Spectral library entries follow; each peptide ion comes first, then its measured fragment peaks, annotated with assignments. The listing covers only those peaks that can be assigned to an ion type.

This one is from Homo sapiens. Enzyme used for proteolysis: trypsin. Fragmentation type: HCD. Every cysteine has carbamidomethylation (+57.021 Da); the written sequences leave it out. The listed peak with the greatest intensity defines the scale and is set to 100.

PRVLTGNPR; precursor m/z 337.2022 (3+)
136.590 4 y2++
157.108 5 y1-H2O
158.093 8 y1-NH3
175.120 63 y1
237.134 11 b2-NH3
254.162 100 b2
255.145 41 y2-NH3
272.172 85 y2
325.235 14 a3
353.230 44 b3
386.217 10 y3
438.320 30 a4
443.238 82 y4
466.318 42 b4
544.287 48 y5
624.390 8 b6
Est. probability: 0.99

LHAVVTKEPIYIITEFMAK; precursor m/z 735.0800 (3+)
102.055 9 imm(E)
110.072 59 imm(H)
120.081 100 imm(F)
129.103 71 y1-H2O
130.086 18 y1-NH3
136.076 38 imm(Y)
143.118 11 AV-CO internal
147.113 22 y1
171.113 12 AV internal
183.150 38 PI-CO internal
187.144 6 IT-CO internal
197.129 7 IT-H2O internal
200.140 6 y2-H2O
201.124 13 y2-NH3
209.104 12 HA internal
211.145 20 PI internal
212.141 6 TK-H2O internal
215.139 7 IT internal
218.151 14 y2
223.155 21 a2
230.151 18 TK internal
231.098 8 TE internal
249.160 14 IY-CO internal
251.151 92 b2
277.155 10 IY internal
308.172 8 HAV internal
322.188 48 b3
349.191 11 y3
371.229 7 AVVT internal
374.209 22 PIY internal
378.169 13 TEF internal
393.261 6 a4
407.238 7 HAVV internal
421.257 17 b4
487.290 7 PIYI internal
496.261 14 y4
520.326 9 b5
625.299 10 y5
726.345 20 y6
839.436 22 y7
860.494 5 b8-H2O
878.504 5 b8
952.526 12 y8
1115.587 18 y9
1325.734 9 y11
Est. probability: 0.99

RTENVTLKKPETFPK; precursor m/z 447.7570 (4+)
102.056 5 imm(E)
112.087 4 imm(R-NH3)
120.081 17 imm(F)
129.103 100 y1-H2O
130.087 10 y1-NH3
147.113 13 y1
226.155 9 y2-H2O
244.166 28 y2
258.156 8 b2
328.149 7 PET internal
342.177 2 b6-H2O++
359.203 7 a3
359.692 2 y6++
387.199 29 b3
391.233 4 y3
473.247 10 a4
475.216 5 PETF internal
484.215 5 b4-NH3
487.786 2 y8++
492.281 2 y4
501.242 62 b4
572.319 12 a5
594.852 2 y10++
600.309 10 b5
603.315 5 y5-H2O
718.377 23 y6
846.475 8 y7
974.575 2 y8
Est. probability: 0.99